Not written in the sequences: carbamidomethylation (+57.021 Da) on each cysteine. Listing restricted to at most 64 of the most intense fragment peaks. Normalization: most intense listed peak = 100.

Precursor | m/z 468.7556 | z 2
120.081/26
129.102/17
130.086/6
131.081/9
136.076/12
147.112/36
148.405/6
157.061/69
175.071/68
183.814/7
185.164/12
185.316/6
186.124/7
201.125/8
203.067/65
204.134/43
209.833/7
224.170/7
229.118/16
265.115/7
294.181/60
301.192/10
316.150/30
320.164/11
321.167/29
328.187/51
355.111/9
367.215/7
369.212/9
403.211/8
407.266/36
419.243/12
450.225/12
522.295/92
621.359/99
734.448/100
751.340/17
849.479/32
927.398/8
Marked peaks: 147.11: y1 +K; 294.18: y2 +F; 407.27: y3 +L; 522.30: y4 +D; 621.36: y5 +V; 734.45: y6 +L; 849.48: y7 +D; 203.07: b2 +SD; 316.15: b3 +L; 129.10: y1-H2O; 130.09: y1-NH3; 175.07: a2; 201.13: int. DL-CO; 229.12: int. DL; 328.19: int. DLV; 120.08: imm(F)
Match: SDLVDLFK - almost certain
Mods: none | Molecular formula: C43H69N9O14 | Mass error: +0.3 ppm | Matched intensity: 70% | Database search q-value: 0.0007 | Protein: GTPase Era, mitochondrial (LOC113502407, A0A7E5WHX6) | Species: Trichoplusia ni | Neutral mass: 935.497 Da

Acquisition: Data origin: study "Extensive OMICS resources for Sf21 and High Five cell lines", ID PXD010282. Organisms in this study: Spodoptera frugiperda and Trichoplusia ni. Recorded for this sample: strain: High Five; material: cells; extract: tryptic peptides, high pH reversed-phase prefractionated; method: MaxQuant Andromeda peak list, HCD FTMS. Proteins were digested with trypsin. The peak lists were processed by MaxQuant, which moves fragments of known charge to their 1+ m/z.